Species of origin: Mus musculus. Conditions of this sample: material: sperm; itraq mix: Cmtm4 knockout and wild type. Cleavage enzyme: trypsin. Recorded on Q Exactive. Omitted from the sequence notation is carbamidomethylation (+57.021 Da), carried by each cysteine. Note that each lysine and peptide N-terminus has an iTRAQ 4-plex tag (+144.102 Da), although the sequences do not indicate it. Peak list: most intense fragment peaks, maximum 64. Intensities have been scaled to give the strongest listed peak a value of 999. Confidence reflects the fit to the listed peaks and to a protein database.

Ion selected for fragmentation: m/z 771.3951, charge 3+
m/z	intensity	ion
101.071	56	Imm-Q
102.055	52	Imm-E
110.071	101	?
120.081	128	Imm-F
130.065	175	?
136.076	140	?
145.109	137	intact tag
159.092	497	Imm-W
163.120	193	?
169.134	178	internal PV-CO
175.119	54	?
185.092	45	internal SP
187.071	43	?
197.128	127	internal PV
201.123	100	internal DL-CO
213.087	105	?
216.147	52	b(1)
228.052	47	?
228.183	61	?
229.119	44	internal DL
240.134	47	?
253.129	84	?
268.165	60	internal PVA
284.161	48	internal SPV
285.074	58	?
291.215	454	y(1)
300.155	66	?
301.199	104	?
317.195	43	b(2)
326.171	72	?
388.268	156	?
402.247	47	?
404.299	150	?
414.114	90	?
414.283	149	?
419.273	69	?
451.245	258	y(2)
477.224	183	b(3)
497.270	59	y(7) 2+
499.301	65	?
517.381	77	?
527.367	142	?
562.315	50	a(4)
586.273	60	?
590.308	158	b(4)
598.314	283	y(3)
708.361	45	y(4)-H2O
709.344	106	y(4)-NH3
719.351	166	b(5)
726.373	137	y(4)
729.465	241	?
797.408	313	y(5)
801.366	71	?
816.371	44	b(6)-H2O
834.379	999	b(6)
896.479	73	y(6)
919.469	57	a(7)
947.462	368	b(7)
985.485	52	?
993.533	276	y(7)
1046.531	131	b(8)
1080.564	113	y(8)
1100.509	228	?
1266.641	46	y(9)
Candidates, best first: {"ATCLEDLVWSPVAQFCK": "99%"}
PTMs: only the fixed ones
Intensity explained: 67%
Bonds covered: 16 of 16
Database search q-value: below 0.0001
Protein: Complement decay-accelerating factor, GPI-anchored (Cd55, Q61475)
Residues: 143-159
Taxon: Mus musculus
Residues whose order the peaks leave open: none